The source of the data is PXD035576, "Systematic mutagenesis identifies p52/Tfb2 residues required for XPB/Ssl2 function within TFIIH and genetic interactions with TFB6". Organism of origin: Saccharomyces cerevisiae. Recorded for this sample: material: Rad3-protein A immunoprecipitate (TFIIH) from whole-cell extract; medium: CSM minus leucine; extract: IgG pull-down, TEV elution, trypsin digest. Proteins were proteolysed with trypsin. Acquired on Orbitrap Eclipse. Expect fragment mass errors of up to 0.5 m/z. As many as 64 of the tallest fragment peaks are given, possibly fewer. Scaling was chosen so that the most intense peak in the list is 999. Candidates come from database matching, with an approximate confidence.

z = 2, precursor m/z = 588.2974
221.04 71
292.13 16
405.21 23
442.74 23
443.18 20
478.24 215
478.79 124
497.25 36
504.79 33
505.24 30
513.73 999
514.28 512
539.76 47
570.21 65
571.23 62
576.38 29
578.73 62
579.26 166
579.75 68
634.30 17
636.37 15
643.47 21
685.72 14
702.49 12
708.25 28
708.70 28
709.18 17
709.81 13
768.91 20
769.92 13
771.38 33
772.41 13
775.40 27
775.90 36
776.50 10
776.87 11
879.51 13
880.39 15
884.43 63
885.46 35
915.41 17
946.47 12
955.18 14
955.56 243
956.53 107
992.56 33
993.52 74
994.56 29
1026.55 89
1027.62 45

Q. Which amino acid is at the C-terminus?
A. The residue is methionine (M).

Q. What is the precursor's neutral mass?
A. Neutral mass = 2 × (m/z − 1.00728) = 1174.580 Da.

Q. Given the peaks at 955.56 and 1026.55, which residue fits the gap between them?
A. A gap of 70.99 fits alanine (A), residue mass 71.04.

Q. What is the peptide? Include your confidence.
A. HVFSATQLAAM - 99%

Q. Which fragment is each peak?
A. {"221.04": "y2", "292.13": "y3", "405.21": "y4", "771.38": "b7", "884.43": "b8", "442.74": "b8++", "955.56": "b9", "478.24": "b9++", "1026.55": "b10", "513.73": "b10++", "775.40": "y8-NH3", "443.18": "a4", "579.26": "precursor-H2O++", "772.41": "b7 isotope", "885.46": "b8 isotope", "956.53": "b9 isotope", "1027.62": "b10 isotope"}